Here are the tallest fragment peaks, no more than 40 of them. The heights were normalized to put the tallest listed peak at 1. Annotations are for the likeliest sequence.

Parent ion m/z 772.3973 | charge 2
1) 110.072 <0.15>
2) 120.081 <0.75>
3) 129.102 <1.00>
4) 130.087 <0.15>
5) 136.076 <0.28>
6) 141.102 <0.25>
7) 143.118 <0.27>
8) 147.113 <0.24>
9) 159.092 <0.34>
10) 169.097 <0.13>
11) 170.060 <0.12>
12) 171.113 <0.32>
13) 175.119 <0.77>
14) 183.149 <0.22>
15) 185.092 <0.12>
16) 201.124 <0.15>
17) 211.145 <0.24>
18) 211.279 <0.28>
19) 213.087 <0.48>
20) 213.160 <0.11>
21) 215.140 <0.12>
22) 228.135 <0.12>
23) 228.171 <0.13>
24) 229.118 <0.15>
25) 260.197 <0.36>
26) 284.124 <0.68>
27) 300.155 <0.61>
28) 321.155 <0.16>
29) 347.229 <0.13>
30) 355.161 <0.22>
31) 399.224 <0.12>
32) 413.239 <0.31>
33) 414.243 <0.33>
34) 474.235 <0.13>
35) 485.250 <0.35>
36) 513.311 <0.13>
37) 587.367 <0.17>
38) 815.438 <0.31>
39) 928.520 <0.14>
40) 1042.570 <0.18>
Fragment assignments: {"175.119": "y1 +R", "815.438": "y7", "928.520": "y8 +L", "1042.570": "y9 +N", "169.097": "b2 +AP", "284.124": "b3 +D", "355.161": "b4 +A", "141.102": "a2", "120.081": "imm. F"}
Peptide call: APDAFNLGQQVIDR
Probability correct: 99%
Modified residues: none; Monoisotopic mass: 1542.7791 Da; Matched intensity: 31%; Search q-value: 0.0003; Observed mass: 1542.780 Da

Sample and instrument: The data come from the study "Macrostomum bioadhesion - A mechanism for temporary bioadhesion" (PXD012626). Organism of origin: Macrostomum lignano. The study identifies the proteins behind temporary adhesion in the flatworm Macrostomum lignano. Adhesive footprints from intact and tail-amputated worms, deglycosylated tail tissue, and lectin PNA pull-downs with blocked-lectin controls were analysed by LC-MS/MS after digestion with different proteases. Recorded for this sample: strain: DV1. Digestion: trypsin. These are HCD spectra acquired on Q Exactive.